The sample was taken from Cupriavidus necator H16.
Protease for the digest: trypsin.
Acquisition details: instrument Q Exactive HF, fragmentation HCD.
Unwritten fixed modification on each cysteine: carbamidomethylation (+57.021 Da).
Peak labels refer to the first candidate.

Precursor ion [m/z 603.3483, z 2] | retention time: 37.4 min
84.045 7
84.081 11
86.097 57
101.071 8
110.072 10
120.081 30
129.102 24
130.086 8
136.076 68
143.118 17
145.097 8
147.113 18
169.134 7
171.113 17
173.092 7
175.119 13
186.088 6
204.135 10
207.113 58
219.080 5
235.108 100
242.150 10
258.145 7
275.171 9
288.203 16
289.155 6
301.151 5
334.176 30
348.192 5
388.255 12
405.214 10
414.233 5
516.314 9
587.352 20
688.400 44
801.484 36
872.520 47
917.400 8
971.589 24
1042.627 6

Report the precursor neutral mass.
The m/z less the proton mass (1.00728), all multiplied by 2, is 1204.682 Da.

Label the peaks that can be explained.
| m/z | ion |
|---|---|
| 147.113 | y(1) +K |
| 275.171 | y(2) +Q |
| 388.255 | y(3) +L |
| 516.314 | y(4) +Q |
| 587.352 | y(5) +A |
| 688.400 | y(6) +T |
| 801.484 | y(7) +L |
| 872.520 | y(8) +A |
| 971.589 | y(9) +V |
| 1042.627 | y(10) +A |
| 235.108 | b(2) +YA |
| 334.176 | b(3) +V |
| 405.214 | b(4) +A |
| 129.102 | y(1)-H2O |
| 130.086 | y(1)-NH3 |
| 258.145 | y(2)-NH3 |
| 207.113 | a(2) |
| 143.118 | int. AV-CO |
| 145.097 | int. TA-CO |
| 171.113 | int. AV |
| 173.092 | int. TA |
| 242.150 | int. QL |
| 301.151 | int. TAQ |
| 414.233 | int. LTAQ |
| 84.045 | imm. Q-NH3 |
| 84.081 | imm. K-NH3 |
| 86.097 | imm. L/I |
| 101.071 | imm. Q |
| 136.076 | imm. Y |

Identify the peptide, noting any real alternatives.
- YAVALTAQLQK (prob. 99%)